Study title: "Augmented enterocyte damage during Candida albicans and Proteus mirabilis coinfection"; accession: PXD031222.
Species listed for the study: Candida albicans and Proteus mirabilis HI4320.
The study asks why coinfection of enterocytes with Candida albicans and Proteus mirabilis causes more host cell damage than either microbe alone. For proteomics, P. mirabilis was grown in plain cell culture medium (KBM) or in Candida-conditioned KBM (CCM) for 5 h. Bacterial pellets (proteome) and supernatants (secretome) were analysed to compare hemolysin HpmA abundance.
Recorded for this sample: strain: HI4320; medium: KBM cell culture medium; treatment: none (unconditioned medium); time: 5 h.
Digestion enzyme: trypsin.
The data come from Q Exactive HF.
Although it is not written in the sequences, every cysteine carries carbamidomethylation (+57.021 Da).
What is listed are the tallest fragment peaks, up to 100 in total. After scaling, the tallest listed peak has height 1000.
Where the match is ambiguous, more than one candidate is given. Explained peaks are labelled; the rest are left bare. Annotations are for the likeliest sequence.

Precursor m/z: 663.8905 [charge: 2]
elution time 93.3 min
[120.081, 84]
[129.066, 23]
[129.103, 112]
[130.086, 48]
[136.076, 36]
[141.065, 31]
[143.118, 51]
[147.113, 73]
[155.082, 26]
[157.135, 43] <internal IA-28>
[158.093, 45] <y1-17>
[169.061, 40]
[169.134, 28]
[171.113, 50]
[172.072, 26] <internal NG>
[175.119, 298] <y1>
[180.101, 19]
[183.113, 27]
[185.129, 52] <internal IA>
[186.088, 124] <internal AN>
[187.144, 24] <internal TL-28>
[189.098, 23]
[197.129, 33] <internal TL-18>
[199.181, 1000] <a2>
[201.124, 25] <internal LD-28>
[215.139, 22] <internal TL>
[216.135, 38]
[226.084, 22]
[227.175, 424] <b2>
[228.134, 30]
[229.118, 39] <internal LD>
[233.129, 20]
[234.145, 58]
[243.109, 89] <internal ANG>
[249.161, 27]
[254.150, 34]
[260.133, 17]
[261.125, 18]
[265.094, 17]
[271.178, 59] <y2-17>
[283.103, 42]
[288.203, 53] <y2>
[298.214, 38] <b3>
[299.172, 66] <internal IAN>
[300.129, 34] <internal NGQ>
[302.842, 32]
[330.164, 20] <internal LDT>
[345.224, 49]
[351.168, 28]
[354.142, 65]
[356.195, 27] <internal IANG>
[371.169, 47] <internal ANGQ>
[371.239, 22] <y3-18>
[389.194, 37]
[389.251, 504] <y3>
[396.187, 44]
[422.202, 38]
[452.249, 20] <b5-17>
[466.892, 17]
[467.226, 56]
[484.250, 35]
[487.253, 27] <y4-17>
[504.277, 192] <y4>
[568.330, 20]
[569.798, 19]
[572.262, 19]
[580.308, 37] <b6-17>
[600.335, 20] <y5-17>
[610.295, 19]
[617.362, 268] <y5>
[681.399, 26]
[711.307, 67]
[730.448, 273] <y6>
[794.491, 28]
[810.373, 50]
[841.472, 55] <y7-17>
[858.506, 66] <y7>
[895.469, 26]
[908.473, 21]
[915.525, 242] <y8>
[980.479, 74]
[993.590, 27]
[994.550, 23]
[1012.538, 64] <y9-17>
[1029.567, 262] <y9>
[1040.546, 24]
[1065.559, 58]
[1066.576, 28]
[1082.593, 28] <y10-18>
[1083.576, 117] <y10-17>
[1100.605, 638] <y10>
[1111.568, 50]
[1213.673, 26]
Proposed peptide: IIANGQLLDTLR
Certainty: secure, 99%
Mods: none
Precursor error: -0.2 ppm
Bonds covered: 10 of 11
Species: Proteus mirabilis